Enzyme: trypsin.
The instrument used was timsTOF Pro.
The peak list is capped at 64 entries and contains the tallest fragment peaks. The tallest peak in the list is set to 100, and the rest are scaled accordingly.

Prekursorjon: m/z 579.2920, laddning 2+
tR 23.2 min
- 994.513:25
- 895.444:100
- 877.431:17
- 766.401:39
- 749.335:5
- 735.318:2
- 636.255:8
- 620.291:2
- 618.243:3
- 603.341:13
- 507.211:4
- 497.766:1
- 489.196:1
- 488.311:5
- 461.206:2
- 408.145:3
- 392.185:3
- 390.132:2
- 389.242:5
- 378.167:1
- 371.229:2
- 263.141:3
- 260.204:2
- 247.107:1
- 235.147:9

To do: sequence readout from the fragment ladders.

Precursor m/z = 579.2920, charge = 2+, neutral mass = 1156.569 Da.

y ladder as read from the C-terminus, with water plus a proton (19.018) as the base:
y? 389.242: +370.224 = residues left unassigned
y? 488.311: +99.069 = V
y? 603.341: +115.030 = D
y? 766.401: +163.060 = Y
y? 895.444: +129.043 = E
y? 994.513: +99.069 = V
Final y -> MH+: 163.06 = Y

b ions: N-terminus first, starting mass one proton (1.007):
b2 263.141: +262.134 = a mass that would fit V + Y
b3 392.185: +129.044 = E

So far the sequence reads YVEYDV[gap 370.224], with masses in place of the unread parts.

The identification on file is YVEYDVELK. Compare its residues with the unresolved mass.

370.224 Da is ELK, whose residues add up to 370.222.
Calculated mass 1156.565 Da; observed 1156.569 Da.

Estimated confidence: 99%
Ions assigned: 235.147 = a2+; 263.141 = b2+; 371.229 = y3-H2O+; 378.167 = YDV internal; 389.242 = y3+; 390.132 = EYD-H2O internal; 392.185 = b3+; 408.145 = EYD internal; 488.311 = y4+; 497.766 = y8++; 507.211 = VEYD internal; 603.341 = y5+; 766.401 = y6+; 877.431 = y7-H2O+; 895.444 = y7+; 994.513 = y8+